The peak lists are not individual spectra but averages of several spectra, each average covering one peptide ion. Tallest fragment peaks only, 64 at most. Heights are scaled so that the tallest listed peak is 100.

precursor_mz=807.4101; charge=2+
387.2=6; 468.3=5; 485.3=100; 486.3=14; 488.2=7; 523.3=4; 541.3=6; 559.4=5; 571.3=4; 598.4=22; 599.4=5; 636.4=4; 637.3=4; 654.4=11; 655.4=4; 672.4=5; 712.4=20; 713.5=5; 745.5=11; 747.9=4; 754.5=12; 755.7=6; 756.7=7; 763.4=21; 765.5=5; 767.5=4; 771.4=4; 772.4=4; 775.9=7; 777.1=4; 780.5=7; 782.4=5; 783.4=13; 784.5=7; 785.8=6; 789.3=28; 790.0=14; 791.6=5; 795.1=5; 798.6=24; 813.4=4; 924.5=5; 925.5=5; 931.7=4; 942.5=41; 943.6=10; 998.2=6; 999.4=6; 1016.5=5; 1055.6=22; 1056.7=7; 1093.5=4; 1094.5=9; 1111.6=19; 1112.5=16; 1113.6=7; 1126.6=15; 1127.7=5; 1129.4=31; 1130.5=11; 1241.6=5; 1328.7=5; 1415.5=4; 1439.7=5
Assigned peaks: y4 = 485.3 | y5 = 598.4 | y6 = 712.4 | y7 = 813.4 | y8 = 942.5 | y9 = 1055.6 | y10 = 1126.6 | y11 = 1241.6 | y12 = 1328.7 | b5 = 488.2 | b7 = 672.4 | b10 = 1016.5 | b11 = 1129.4 | b14 = 1439.7 | y4-NH3 = 468.3 | y8-H2O = 924.5 | b6-H2O = 541.3 | b7-H2O = 654.4 | b8-H2O = 783.4 | b10-NH3 = 999.4 | b11-H2O = 1111.6 | prec-H2O 2+ = 798.6 | y4 M+1 = 486.3 | y5 M+1 = 599.4 | b7-H2O M+1 = 655.4 | y6 M+1 = 713.5 | b8-H2O M+1 = 784.5 | y8 M+1 = 943.6 | y9 M+1 = 1056.7 | y10 M+1 = 1127.7 | b11 M+1 = 1130.5
Best candidate: TPSSDALETNLPNVR - 0.99
Mods: none
Theoretical neutral mass: 1612.8057 Da
Share of listed intensity explained: 65%
From protein: Actin-interacting protein 3 homolog (fat1, O13735)
Taxon: Schizosaccharomyces pombe

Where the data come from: Taxon: Schizosaccharomyces pombe. Dissociation method: CID. Fragment masses are of low resolution, good to about 0.5 m/z.